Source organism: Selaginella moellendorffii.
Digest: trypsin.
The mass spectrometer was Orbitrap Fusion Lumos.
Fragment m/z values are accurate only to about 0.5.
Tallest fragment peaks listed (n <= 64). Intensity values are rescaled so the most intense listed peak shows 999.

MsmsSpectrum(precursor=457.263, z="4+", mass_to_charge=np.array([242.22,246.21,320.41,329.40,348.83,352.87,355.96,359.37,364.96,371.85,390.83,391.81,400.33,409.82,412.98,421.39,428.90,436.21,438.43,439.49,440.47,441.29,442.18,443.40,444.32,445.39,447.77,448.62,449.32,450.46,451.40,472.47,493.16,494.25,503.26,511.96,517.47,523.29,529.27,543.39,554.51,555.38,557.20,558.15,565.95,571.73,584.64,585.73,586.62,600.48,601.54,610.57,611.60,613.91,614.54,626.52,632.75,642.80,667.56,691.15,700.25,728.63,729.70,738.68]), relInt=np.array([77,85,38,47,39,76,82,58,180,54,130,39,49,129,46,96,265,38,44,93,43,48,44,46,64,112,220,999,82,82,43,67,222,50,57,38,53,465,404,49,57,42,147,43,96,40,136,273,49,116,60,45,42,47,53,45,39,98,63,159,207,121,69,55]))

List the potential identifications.
LQSVDGGGGAFVKPIRPK (confident, 99%)

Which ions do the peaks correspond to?
529.27,y16+++
585.73,y11++
428.90,y13+++
700.25,y14++
557.20,y10++
390.83,y11+++
409.82,y12+++
642.80,y13++
242.22,b2
543.39,b5

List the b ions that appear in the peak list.
b2 and b5.

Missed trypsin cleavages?
No site was missed.